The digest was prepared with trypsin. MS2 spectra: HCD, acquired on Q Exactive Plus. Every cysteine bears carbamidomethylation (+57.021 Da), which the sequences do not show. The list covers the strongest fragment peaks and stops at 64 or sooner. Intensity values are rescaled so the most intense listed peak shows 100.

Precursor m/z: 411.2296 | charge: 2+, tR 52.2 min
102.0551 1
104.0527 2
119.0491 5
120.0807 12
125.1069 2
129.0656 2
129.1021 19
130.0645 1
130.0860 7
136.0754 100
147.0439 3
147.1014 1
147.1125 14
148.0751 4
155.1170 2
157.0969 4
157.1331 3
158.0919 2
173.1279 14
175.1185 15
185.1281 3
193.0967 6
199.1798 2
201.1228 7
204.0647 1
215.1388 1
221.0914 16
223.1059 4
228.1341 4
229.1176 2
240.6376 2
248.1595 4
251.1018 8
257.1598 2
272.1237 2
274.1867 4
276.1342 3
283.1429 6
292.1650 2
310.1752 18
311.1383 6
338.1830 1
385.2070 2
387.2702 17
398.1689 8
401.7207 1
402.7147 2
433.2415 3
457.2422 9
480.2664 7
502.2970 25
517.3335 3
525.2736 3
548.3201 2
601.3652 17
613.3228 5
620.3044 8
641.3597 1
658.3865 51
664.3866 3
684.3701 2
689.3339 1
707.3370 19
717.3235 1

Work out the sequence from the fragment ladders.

In neutral form, the 2+ precursor at m/z 411.2296 has a mass of 820.445 Da.

y ladder, starting at 19.018 for water plus a proton, read from the C-terminus:
y1 175.1185: +156.1007 = R
y2 274.1867: +99.0682 = V
y3 387.2702: +113.0835 = L/I
y4 502.2970: +115.0268 = D
y5 601.3652: +99.0682 = V
y6 658.3865: +57.0213 = G
Delta (MH+ - last y): 163.07 = Y

The peptide comes out as YGVDLVR, calculated mass 820.444 Da. Note that the steps do not separate L from I.

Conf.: 99%
Identified fragments: int GV-CO = 129.10, imm Y = 136.08, int GV = 157.10, y1-NH3 = 158.09, y1 = 175.12, a2 = 193.10, int DL-CO = 201.12, b2 = 221.09, int DL = 229.12, y2-NH3 = 257.16, int GVD = 272.12, y2 = 274.19, a3 = 292.17, int GVDL = 385.21, y3 = 387.27, p-NH3++ = 402.71, y4 = 502.30, y5 = 601.37, y6-NH3 = 641.36, y6 = 658.39